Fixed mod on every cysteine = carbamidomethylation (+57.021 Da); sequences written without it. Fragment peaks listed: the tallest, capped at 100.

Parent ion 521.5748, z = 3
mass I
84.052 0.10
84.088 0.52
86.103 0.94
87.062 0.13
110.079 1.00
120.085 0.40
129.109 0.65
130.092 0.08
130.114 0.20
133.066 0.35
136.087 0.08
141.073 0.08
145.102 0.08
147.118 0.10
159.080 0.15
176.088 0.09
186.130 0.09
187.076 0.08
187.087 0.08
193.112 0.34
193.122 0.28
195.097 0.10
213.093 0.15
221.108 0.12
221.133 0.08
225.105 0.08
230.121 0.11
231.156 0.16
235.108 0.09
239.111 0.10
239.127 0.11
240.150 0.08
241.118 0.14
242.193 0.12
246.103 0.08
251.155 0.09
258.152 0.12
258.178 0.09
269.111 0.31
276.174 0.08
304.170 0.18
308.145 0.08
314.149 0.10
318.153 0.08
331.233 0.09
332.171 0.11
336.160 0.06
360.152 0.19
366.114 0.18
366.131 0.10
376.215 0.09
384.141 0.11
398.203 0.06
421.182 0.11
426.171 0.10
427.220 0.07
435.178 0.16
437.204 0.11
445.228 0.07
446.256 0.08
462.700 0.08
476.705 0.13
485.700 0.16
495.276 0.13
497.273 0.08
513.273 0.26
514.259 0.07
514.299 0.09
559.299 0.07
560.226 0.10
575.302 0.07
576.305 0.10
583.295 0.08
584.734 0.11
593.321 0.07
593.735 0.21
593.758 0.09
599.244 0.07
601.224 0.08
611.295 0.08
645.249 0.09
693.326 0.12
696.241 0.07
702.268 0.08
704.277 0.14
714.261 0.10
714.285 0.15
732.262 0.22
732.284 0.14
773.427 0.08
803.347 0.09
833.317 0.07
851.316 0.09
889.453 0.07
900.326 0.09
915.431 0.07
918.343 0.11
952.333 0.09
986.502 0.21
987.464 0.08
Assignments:
| m/z | ion |
|---|---|
| 133.07 | y1+ |
| 269.11 | b2+ |
| 593.74 | b11-H2O++ |
| 435.18 | b8++ |
| 485.70 | b9++ |
| 732.28 | b7+ |
| 241.12 | a2+ |
| 476.71 | b9-H2O++ |
| 384.14 | b3+ |
| 366.13 | b3-H2O+ |
| 426.17 | b8-H2O++ |
| 714.26 | b7-H2O+ |
| 576.31 | y5-NH3+ |
| 645.25 | b6+ |
| 851.32 | b8-H2O+ |
| 446.26 | y4+ |
| 593.32 | y5+ |
Putative peptide: HMDGFGSHTFSLIN
Certainty: very likely
Modified residues: none; Monoisotopic mass: 1561.6984 Da; Bond coverage: 8 of 13; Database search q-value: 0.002; From protein: Catalase (katA, P77872); Termini: one end was not made by the enzyme

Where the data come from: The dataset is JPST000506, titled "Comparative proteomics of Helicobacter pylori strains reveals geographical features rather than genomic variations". Digestion: trypsin.